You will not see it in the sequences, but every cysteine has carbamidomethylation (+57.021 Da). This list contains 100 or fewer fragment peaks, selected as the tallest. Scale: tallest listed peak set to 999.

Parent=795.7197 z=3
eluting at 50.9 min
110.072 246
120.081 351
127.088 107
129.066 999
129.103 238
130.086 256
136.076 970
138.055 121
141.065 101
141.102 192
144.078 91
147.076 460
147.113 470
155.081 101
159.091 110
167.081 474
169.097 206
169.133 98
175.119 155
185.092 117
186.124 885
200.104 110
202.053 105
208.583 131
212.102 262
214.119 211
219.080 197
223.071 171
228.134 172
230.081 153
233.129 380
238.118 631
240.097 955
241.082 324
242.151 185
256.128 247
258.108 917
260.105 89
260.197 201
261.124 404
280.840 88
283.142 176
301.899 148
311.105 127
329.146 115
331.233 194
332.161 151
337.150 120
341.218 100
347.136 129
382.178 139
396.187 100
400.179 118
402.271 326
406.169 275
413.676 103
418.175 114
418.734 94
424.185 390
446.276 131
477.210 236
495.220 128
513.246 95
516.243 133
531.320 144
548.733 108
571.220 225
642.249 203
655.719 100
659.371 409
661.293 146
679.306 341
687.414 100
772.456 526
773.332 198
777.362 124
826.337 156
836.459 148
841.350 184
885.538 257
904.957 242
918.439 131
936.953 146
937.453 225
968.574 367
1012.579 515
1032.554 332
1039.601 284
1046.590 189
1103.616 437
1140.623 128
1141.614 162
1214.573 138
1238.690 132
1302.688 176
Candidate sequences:
1. EQPSAPYYM[+15.9949]AQAM[+15.9949]IIQEAALK (99%)
Molecular formula: C105H165N25O34S2
Mass error: -0.8 ppm
Matched intensity: 45%
Bond coverage: 13 of 20
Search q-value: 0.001
Observed mass: 2384.137 Da
Order not shown by the fragments: E1-Q2, P3-A5, P6-Y7, Y8-M9, A10-Q11, A12-M13
Peak identities:
147.113	y1
260.197	y2
331.233	y3
402.271	y4
531.320	y5
659.371	y6
772.456	y7
885.538	y8
1103.616	y10
1302.688	y12
936.953	y16++
258.108	b2
773.332	b7
129.103	y1-H2O
130.086	y1-NH3
968.574	y9-CH4SO
240.097	b2-H2O
241.082	b2-NH3
337.150	b3-H2O
424.185	b4-H2O
495.220	b5-H2O
238.118	int PSA-H2O
256.128	int PSA
329.146	int QEA
332.161	int APY
347.136	int M[+15.9949]AQ
400.179	int QEAA
418.175	int M[+15.9949]AQA
516.243	int PSAPY
571.220	int PYYM[+15.9949]
679.306	int PSAPYY
136.076	imm. Y
937.453	y16++ isotope

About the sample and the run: Peptides were produced with trypsin as the protease. Measured on Q Exactive (HCD).